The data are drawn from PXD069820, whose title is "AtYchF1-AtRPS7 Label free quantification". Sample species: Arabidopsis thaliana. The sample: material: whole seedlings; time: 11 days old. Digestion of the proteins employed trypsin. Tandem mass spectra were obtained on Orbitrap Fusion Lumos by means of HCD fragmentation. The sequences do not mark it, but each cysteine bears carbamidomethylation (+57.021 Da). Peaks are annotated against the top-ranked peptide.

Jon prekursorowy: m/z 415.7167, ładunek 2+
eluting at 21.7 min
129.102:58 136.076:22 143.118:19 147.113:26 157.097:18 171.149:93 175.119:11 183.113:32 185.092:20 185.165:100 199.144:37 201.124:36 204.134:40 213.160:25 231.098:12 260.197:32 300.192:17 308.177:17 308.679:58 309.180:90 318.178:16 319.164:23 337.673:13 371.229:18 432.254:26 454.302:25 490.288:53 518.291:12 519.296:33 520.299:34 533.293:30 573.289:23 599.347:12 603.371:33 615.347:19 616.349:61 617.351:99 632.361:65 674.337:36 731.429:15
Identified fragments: 129.102 = a1; 157.097 = b1; 175.119 = y1; 337.673 = y6++; 573.289 = y5; 674.337 = y6
Best hit: [+43.0058]-ITGFHGR - unlikely, 30%
Neutral mass: 829.419 Da